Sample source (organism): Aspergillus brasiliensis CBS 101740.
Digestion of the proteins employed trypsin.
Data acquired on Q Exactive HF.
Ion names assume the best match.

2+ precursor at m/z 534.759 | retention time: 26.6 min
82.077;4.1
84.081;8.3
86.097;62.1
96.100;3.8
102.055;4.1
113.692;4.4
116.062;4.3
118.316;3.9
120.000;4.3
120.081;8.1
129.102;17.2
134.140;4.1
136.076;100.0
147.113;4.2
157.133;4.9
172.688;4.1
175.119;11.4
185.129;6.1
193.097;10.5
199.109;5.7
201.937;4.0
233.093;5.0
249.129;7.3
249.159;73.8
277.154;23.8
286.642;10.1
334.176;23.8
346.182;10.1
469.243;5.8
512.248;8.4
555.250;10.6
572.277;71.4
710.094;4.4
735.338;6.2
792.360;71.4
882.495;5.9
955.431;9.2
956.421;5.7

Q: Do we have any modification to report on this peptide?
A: No reportable modification.

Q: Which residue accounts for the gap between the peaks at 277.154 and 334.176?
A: The spacing of 57.022 matches glycine (G), whose residue mass is 57.021.

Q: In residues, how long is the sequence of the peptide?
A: The peptide has 9 residues.

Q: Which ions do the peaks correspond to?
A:
* 175.119 = y1 +R
* 346.182 = y3 +NG
* 572.277 = y5 +PE
* 286.642 = y5++
* 735.338 = y6 +Y
* 792.360 = y7 +G
* 955.431 = y8 +Y
* 277.154 = b2 +LY
* 334.176 = b3 +G
* 555.250 = y5-NH3
* 249.159 = a2
* 86.097 = Imm-L/I
* 102.055 = Imm-E
* 136.076 = Imm-Y

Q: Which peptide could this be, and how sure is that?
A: {"LYGYPENGR": "99%"}

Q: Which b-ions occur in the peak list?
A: b2 and b3.

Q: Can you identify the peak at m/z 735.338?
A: m/z 735.338 corresponds to y6, i.e. the last 6 residues (YPENGR), charge 1+.